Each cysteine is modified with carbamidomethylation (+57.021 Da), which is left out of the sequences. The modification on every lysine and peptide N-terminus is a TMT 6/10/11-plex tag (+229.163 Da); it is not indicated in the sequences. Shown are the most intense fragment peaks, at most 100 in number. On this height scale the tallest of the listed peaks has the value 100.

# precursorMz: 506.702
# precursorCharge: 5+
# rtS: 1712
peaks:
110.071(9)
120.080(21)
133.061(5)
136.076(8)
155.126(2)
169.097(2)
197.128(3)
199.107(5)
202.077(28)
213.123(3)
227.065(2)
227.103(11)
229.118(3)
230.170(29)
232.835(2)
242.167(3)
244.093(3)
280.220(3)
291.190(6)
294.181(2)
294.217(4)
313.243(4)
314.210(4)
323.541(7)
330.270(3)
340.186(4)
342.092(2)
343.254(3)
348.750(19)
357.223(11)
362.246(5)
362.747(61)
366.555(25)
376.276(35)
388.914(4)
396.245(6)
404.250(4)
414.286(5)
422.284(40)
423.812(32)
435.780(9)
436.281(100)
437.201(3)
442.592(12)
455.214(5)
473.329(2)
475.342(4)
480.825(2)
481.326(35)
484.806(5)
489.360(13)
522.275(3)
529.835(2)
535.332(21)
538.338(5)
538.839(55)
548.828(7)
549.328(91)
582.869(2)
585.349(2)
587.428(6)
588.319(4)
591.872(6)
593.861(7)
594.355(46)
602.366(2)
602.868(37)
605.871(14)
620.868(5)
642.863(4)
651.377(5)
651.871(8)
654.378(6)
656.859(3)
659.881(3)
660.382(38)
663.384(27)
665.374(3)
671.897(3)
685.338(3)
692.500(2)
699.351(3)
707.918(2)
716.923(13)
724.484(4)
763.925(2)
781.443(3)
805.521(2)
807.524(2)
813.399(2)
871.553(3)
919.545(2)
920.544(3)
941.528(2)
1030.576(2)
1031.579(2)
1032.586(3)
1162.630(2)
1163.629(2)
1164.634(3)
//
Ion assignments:
y1 +K: 376.276
y2 +L: 489.360
y3++ +K: 423.812
y4++ +D: 481.326
y5++ +D: 538.839
y6++ +Q: 602.868
y7++ +D: 660.382
y8++ +L: 716.923
y9++ +E: 781.443
b1 +K: 587.428
b1++: 294.217
b2 +H: 724.484
b2++: 362.747
b2+++: 242.167
b3 +F: 871.553
b3++: 436.281
b3+++: 291.190
b4++ +P: 484.806
b4+++: 323.541
b5++ +E: 549.328
b5+++: 366.555
b6++ +L: 605.871
b6+++: 404.250
b7++ +D: 663.384
b7+++: 442.592
y5-H2O++: 529.835
y6-H2O++: 593.861
y6-NH3++: 594.355
y7-H2O++: 651.377
y7-NH3++: 651.871
y8-H2O++: 707.918
b7-H2O++: 654.378
int(PE-CO): 199.107
int(PE): 227.103
int(LD): 229.118
int(DQ): 244.093
int(PEL): 340.186
int(PELD): 455.214
int(DDK): 588.319
imm(H): 110.071
imm(F): 120.080
tag ion: 230.170
Best candidate: KHFPELDQDDKLK
Chance of being right: 99%
Chemical formula: C104[13C]16H193N23[15N]4O31; Calculated mass: 2528.4774 Da; Share of listed intensity explained: 73%; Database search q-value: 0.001

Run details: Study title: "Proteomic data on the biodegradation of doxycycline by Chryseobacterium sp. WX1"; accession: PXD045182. The sample originates from Chryseobacterium sp. P567. The sample: strain: WX1; material: cells; time: 24 h; medium: doxycycline degradation medium. The digest was prepared with trypsin. The peptide ions were fragmented by HCD; the mass spectrometer was Orbitrap Exploris 480.